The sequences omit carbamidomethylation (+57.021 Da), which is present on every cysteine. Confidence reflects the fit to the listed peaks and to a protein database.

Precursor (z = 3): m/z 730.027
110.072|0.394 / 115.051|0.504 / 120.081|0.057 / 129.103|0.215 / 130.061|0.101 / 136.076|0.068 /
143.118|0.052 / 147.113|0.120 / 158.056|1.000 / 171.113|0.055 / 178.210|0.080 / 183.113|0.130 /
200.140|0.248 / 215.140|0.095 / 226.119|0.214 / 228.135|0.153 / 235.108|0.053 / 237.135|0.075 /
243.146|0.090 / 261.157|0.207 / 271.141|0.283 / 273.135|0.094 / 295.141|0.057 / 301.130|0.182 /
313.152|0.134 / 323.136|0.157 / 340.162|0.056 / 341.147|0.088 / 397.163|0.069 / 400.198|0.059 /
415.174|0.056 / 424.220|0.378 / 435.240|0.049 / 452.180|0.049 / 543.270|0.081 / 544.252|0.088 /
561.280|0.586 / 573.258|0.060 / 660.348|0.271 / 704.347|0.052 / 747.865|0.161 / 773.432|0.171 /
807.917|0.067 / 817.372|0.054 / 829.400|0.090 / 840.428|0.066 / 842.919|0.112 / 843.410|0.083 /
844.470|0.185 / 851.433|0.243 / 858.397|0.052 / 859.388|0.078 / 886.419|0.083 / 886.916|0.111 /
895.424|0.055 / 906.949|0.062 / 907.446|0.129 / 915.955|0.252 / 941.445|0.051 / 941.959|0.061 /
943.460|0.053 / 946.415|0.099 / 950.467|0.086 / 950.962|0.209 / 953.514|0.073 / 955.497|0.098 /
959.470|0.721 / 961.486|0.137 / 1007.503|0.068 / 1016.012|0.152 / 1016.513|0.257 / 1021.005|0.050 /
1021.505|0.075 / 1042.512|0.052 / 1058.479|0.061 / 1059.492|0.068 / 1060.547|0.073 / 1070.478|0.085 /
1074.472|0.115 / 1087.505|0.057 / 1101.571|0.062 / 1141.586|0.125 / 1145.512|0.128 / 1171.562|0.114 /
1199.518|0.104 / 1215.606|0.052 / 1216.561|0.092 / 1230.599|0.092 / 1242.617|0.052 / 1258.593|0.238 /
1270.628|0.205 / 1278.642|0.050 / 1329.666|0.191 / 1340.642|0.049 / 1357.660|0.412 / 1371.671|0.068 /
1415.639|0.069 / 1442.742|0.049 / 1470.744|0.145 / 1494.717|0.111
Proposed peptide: [Acetyl]-N[Deamidated]LSESVREEEQALVHYNK
Match confidence: more likely than not, 80%
Other possibilities: [Acetyl]-NLSESVREEEQALVHYNK picked at isotope +1, less likely, 10%
The extra dalton could be deamidation or an isotope peak.
Fragment annotation for the first candidate: 959.470 = y16++ | 561.280 = y4 | 110.072 = immonium H | 424.220 = y3 | 660.348 = y5 | 1016.513 = y17++ isotope | 915.955 = y15++ | 851.433 = y14++ | 129.103 = y1-H2O | 950.962 = y16-NH3++ | 261.157 = y2 | 844.470 = y7 | 301.130 = int HY | 773.432 = y6 | 1016.012 = y17++ | 907.446 = y15-NH3++ | 147.113 = y1 | 842.919 = y14-NH3++ | 1199.518 = b10-NH3 | 955.497 = y8-NH3 | 273.135 = int HY-CO | 829.400 = b7 | 243.146 = y2-H2O | 544.252 = b9++ | 950.467 = y16-H2O++ | 843.410 = y14-NH3++ isotope | 543.270 = y4-H2O | 237.135 = int VH | 1415.639 = b12 | 136.076 = immonium Y | 1007.503 = y17-NH3++ | 807.917 = y13++ | 1101.571 = y9 | 906.949 = y15-H2O++ | 400.198 = int VHY | 415.174 = int HYN

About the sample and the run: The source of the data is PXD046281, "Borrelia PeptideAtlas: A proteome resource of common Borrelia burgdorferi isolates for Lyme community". Material from Borreliella burgdorferi was analysed. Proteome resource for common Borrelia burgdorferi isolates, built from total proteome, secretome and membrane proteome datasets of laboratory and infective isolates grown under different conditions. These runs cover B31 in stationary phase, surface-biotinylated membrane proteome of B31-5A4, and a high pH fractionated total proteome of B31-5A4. Sample details: run type: fraction series; strain: B31-5A4; extract: total proteome, high pH reversed-phase fractionation; fraction: fraction 11.